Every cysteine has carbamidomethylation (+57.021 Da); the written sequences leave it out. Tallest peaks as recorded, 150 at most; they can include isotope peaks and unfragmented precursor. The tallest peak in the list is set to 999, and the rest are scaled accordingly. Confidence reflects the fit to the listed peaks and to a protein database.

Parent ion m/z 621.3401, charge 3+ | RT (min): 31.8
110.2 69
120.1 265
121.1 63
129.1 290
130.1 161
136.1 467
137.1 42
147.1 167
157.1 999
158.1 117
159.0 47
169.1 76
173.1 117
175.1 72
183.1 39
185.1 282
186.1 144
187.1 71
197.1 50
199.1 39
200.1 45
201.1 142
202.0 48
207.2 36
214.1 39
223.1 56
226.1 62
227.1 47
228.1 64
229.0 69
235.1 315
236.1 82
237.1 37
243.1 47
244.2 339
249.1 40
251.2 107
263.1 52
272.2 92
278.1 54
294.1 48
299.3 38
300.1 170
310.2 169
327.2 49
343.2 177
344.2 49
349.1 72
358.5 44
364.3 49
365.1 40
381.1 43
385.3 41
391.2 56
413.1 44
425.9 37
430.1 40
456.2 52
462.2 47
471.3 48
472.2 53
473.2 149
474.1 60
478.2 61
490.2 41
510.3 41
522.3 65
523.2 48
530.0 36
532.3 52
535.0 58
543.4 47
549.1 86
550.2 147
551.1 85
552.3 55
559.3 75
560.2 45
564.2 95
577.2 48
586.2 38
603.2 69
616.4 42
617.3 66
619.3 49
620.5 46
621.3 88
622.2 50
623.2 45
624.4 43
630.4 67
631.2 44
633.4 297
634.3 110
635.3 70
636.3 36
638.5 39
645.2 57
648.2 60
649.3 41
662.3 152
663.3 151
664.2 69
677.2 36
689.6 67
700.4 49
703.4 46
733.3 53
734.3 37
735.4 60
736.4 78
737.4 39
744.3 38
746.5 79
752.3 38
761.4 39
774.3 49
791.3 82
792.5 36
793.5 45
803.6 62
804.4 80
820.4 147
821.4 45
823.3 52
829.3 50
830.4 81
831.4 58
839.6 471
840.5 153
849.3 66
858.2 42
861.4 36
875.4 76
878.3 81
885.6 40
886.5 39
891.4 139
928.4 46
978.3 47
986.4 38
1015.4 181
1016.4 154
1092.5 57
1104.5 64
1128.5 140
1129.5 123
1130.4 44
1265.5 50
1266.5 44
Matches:
  AIADLIHLSVENIYYK | high
Precursor mass error: -0.0 ppm
Explained intensity: 29%
Backbone bonds with an ion: 11 of 15
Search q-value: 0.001
Protein match: THO complex subunit 2 (tho2, E2QCS8)
Protein's organism: Drosophila melanogaster
Order taken from the database: A1-I2, A3-I6
Assignments:
157.1  a2
839.6  y14^2
136.1  imm(Y)
633.4  y10^2
185.1  b2
1015.4  y8
310.2  y2
147.1  y1
473.2  y3
1128.5  y9
1129.5  y9 iso1
830.4  y14-H2O^2
228.1  a3
474.1  y3 iso1
1265.5  y10
829.3  y6
700.4  y5
928.4  y7
1266.5  y10 iso1
586.2  y4

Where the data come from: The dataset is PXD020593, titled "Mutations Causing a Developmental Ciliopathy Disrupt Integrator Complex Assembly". The study covers Drosophila melanogaster and Homo sapiens. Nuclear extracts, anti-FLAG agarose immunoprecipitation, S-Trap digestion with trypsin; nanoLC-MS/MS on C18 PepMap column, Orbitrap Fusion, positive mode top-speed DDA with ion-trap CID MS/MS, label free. Enzymatic digestion was performed using trypsin. The mass spectrometer used for acquisition was Orbitrap Fusion. Fragment masses are of low resolution, good to about 0.5 m/z.